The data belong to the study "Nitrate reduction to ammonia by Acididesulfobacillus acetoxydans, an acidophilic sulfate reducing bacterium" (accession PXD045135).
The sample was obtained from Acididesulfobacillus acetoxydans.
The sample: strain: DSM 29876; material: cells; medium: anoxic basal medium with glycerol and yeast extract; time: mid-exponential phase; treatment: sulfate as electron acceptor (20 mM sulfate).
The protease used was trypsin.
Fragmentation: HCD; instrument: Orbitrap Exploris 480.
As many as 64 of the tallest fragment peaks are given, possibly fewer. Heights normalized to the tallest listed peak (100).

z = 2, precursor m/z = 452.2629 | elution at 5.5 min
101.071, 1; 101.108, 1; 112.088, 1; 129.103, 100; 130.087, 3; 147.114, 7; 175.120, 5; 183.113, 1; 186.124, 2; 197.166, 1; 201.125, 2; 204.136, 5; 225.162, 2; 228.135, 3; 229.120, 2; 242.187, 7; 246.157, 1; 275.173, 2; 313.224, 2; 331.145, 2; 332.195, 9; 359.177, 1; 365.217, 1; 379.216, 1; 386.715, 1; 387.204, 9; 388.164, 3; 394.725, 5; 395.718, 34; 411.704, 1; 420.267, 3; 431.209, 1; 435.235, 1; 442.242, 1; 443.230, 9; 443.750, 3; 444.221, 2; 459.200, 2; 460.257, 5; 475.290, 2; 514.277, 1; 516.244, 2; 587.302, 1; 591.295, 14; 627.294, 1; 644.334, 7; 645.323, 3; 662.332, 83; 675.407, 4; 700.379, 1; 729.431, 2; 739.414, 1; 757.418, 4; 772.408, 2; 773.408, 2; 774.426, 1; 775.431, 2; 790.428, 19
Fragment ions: 147.114 is y1, 204.136 is y2, 275.173 is y3, 332.195 is y4, 460.257 is y5, 591.295 is y6, 662.332 is y7, 790.428 is y8, 395.718 is y8^2, 242.187 is b2, 313.224 is b3, 700.379 is b7, 129.103 is y1-H2O, 130.087 is y1-NH3, 186.124 is y2-H2O, 443.230 is y5-NH3, 773.408 is y8-NH3, 387.204 is y8-NH3^2, 225.162 is b2-NH3, 443.750 is p-NH3^2, 331.145 is AMQ internal, 388.164 is AMQG internal, 101.071 is imm(Q), 101.108 is imm(K)
Call: IKAMQGAGK 99%
PTMs: none
Chemical formula: C38H70N12O11S
Precursor mass error: +11.6 ppm
Backbone bonds with an ion: 8 of 8
Source protein: Ste24 endopeptidase (DEACI_2096, A0A8S0W831)
Protein positions: 401-409
Organism: Acididesulfobacillus acetoxydans
Residues the ladder does not order: none